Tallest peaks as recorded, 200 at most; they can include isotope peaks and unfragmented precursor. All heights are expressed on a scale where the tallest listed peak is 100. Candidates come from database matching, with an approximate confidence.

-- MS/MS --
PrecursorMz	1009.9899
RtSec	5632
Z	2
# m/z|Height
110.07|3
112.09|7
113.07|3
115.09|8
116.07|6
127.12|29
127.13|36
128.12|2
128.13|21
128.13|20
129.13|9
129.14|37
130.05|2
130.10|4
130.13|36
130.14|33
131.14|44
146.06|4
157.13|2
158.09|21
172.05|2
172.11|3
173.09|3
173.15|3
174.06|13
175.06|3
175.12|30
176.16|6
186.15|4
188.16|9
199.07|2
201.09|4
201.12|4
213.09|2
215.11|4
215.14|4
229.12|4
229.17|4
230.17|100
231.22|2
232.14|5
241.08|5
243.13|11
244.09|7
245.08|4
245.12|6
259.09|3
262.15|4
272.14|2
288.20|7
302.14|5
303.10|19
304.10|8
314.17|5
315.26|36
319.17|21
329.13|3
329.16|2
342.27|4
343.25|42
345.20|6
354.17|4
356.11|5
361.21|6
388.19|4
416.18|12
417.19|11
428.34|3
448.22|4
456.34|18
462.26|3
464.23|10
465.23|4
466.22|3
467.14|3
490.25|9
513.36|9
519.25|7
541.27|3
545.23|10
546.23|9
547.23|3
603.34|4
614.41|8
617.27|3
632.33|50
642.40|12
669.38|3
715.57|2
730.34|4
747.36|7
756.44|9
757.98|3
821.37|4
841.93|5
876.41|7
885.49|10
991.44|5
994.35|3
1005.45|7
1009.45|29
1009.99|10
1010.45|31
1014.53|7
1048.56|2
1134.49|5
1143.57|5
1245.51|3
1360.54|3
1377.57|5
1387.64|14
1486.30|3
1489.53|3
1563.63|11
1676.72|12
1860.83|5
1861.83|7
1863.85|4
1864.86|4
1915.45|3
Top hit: (tmt)-ILGENEEEEDLAESGR
Probability: 0.99
Alternative assignments: none in contention
Modifications: a TMT 6/10/11-plex tag on the N-terminus
Intensity explained: 67%
Protein: Probable RNA-binding protein 19 (RBM19, Q9Y4C8)
Position in protein: 388-403
Taxon: Homo sapiens
Fragment matches: 112.09: immonium R-NH3, 127.12: tag reporter, 127.13: tag reporter, 128.12: tag reporter, 128.13: tag reporter, 128.13: tag reporter, 129.13: tag reporter, 129.14: tag reporter, 130.13: tag reporter, 130.14: tag reporter, 131.14: tag reporter, 158.09: y1-NH3, 173.09: int AE-CO, 175.12: y1, 201.09: int AE, 201.12: int DL-CO, 215.11: y2-NH3, 229.12: int DL, 230.17: whole tag, 232.14: y2, 241.08: int EE-H2O, 244.09: int EN, 245.08: int ED, 259.09: int EE, 302.14: y3-NH3, 314.17: int LAE, 315.26: a1, 319.17: y3, 343.25: b1, 428.34: a2, 448.22: y4, 456.34: b2, 513.36: b3, 519.25: y5, 614.41: a4, 632.33: y6, 642.40: b4, 730.34: y7-NH3, 747.36: y7, 756.44: b5, 876.41: y8, 885.49: b6, 1005.45: y9, 1009.99: prec²⁺, 1014.53: b7, 1134.49: y10, 1143.57: b8, 1360.54: y12-NH3, 1377.57: y12, 1387.64: b10, 1563.63: y14, 1676.72: y15

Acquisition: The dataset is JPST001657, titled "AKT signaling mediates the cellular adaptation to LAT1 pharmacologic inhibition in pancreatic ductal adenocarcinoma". The sample was taken from Homo sapiens. Sample conditions: strain: MIA PaCa-2; material: cells. Digestion of the proteins employed trypsin. Spectra from Q Exactive.